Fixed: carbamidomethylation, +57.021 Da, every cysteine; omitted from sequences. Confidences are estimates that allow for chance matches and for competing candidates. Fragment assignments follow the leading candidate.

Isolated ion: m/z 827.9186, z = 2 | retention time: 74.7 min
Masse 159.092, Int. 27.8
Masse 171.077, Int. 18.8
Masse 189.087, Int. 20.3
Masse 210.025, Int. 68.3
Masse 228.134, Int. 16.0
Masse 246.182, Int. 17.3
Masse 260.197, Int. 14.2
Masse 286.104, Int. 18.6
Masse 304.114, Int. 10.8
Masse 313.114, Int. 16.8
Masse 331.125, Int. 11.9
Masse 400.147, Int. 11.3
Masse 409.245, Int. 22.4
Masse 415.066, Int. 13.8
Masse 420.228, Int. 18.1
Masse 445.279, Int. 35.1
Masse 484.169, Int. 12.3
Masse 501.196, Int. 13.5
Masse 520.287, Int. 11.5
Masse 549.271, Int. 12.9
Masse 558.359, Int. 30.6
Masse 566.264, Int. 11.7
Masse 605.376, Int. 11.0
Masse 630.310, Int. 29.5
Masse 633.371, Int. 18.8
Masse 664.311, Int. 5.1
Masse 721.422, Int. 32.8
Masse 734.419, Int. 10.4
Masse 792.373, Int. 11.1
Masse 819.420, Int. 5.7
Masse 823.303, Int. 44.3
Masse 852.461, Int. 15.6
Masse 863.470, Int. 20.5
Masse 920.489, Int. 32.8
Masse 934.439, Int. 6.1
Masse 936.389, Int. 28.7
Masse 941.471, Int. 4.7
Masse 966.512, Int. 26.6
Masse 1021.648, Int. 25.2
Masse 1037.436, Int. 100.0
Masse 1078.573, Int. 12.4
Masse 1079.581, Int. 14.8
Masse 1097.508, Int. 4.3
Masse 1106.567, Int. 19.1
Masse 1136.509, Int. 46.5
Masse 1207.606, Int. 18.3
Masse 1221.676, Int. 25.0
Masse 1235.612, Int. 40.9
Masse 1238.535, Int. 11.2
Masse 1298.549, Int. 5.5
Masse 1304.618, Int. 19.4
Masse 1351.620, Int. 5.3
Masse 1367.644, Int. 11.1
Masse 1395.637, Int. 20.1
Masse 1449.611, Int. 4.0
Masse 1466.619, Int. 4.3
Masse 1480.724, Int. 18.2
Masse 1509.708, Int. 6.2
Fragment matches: 260.197 [y2]; 420.228 [y3]; 549.271 [y4]; 792.373 [y6]; 520.287 [b4]; 633.371 [b5]; 734.419 [b6]; 863.470 [b7]; 920.489 [b8]; 1106.567 [b9]; 1235.612 [b10]; 1395.637 [b11]; 1480.724 [y12-H2O]; 605.376 [a5]; 1078.573 [a9]; 1207.606 [a10]; 1367.644 [a11]; 159.092 [immonium W]; 1079.581 [a9 M+1]
Suggested sequence: RSLYITEGWECIK, confident
Molecular formula: C74H115N19O22S; Precursor mass error: +2.5 ppm; Explained intensity: 30%; Backbone bonds with an ion: 8 of 12; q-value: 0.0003; Protein's organism: Salmo salar; Precursor neutral mass: 1653.823 Da; Order not fixed by the main ion series: R1-Y4, I12-K13

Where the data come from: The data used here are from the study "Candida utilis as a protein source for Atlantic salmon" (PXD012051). Sample organism: Salmo salar. Sample details: material: blood plasma. The proteins were cleaved with trypsin. Instrument = Q Exactive.